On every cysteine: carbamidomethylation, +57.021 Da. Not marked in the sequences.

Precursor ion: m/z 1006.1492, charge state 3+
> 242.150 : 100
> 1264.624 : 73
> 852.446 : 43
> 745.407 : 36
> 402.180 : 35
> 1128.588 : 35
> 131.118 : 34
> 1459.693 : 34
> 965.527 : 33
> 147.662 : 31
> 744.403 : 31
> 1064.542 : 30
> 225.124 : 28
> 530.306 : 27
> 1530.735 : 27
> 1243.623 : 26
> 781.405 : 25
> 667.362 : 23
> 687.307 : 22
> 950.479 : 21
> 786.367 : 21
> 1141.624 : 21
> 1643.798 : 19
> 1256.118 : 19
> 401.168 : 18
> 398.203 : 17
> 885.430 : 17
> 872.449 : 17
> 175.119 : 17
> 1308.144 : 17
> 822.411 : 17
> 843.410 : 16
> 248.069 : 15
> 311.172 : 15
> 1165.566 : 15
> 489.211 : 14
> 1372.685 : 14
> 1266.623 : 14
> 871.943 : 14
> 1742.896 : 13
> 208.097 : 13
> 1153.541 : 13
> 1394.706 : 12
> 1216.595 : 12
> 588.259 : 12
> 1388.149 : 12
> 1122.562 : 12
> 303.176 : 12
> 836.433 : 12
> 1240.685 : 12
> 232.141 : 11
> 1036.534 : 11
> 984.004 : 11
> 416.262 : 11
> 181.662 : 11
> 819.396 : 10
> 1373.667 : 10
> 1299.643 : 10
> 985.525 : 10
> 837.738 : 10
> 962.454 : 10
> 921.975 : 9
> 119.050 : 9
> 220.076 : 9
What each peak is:
y1	175.119
int. CS-CO	220.076
b2-NH3	225.124
y2	232.141
b2	242.150
int. CS	248.069
y3	303.176
int. PTSD	401.168
b3	402.180
y4	416.262
b4	489.211
y5	530.306
y6	667.362
b6	687.307
y7	781.405
y15++	822.411
y8	852.446
y16++	871.943
y16++ isotope	872.449
y9	965.527
y19-NH3++	984.004
y21++	1064.542
y10	1128.588
y23++	1165.566
y11	1243.623
y25-NH3++	1256.118
y25++	1264.624
y26-NH3++	1299.643
y26++	1308.144
y27++	1388.149
y13	1459.693
y14	1530.735
y15	1643.798
y16	1742.896
Matches:
#1 LQCSPTSDGSAAVVLASEDYLANHNLAGR [0.99]
Mods: only the fixed ones
Elemental formula: C126H202N38O46S
Calculated monoisotopic mass: 3015.4356 Da
Mass error: -3.3 ppm
Explained intensity: 64%
Backbone bonds with an ion: 20 of 28
From protein: propanoyl-CoA C-acyltransferase (ltp1, O33332)
Taxon: Mycobacterium tuberculosis
Residues the ladder does not order: L1-Q2, P5-T6, S7-D8, G9-V13, S17-E18

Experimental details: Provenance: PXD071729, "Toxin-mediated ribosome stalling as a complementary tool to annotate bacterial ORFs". The sample comes from Mycobacterium tuberculosis H37Rv. Digestion enzyme: trypsin. Instrument = Orbitrap Eclipse.